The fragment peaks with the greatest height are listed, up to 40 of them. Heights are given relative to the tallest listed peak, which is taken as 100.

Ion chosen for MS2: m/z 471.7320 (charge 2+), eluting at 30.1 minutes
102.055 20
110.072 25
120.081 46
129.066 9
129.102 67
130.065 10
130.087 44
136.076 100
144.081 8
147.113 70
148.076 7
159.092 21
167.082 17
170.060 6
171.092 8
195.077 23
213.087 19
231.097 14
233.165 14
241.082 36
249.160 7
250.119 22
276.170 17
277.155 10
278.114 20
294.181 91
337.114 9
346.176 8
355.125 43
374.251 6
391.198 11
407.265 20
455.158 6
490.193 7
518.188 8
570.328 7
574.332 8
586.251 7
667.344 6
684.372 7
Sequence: EENYIFK
Reliability: 0.99
PTMs: none; Chemical formula: C44H63N9O14; Mass error: -0.0 ppm; Explained intensity: 75%; Bond coverage: 5 of 6; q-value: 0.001; Protein's organism: Mus musculus
Fragment assignments: 147.113 = y1; 294.181 = y2; 407.265 = y3; 570.328 = y4; 684.372 = y5; 129.102 = y1-H2O; 130.087 = y1-NH3; 276.170 = y2-H2O; 277.155 = y2-NH3; 667.344 = y5-NH3; 241.082 = b2-H2O; 355.125 = b3-H2O; 518.188 = b4-H2O; 102.055 = a1; 231.097 = a2; 250.119 = int. NY-CO; 278.114 = int. NY; 391.198 = int. NYI; 120.081 = imm. F; 136.076 = imm. Y

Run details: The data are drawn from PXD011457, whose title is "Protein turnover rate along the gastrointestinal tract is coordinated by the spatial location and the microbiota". The sample under study is from Mus musculus. Sample details: fraction: SAX fraction pH 3. Digestion was done with trypsin. For these spectra the fragmentation method was HCD.